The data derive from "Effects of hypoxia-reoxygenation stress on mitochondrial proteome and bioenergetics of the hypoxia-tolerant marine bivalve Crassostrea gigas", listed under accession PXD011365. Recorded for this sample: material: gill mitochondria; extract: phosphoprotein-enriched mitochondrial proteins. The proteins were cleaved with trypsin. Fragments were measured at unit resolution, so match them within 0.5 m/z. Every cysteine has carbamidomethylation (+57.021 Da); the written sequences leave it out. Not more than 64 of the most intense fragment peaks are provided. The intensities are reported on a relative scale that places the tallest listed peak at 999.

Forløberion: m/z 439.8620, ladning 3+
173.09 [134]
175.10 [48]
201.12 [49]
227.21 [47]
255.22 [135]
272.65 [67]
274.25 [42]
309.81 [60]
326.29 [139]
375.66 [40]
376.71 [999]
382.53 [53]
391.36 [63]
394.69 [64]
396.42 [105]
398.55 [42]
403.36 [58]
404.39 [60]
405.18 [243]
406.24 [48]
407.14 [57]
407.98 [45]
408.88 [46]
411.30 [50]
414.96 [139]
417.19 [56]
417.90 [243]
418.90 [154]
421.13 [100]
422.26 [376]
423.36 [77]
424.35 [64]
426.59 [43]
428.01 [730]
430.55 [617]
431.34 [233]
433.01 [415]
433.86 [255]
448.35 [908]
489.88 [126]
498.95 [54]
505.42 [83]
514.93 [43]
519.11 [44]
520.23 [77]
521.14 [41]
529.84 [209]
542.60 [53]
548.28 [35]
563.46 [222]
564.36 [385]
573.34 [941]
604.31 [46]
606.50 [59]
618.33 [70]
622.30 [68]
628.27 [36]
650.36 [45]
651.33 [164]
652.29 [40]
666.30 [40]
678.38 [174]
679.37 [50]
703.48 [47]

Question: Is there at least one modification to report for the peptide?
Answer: No modification to report.

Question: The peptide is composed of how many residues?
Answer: Length: 11 residues.

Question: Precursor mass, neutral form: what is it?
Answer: It is 1316.564 Da, since (m/z − 1.00728) × 3 gives that value.

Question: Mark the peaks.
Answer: 175.10 = y1 +R, 618.33 = y5, 448.35 = y7^2 +NY, 529.84 = y8^2 +Y, 573.34 = y9^2 +S, 421.13 = y10^3 +D, 173.09 = b2 +GD, 405.18 = b4-H2O, 563.46 = b10-H2O^2, 406.24 = b4-H2O M+1

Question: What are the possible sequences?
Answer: GDSYNYAKEDR
ID confidence: 99%
Alternative assignments: -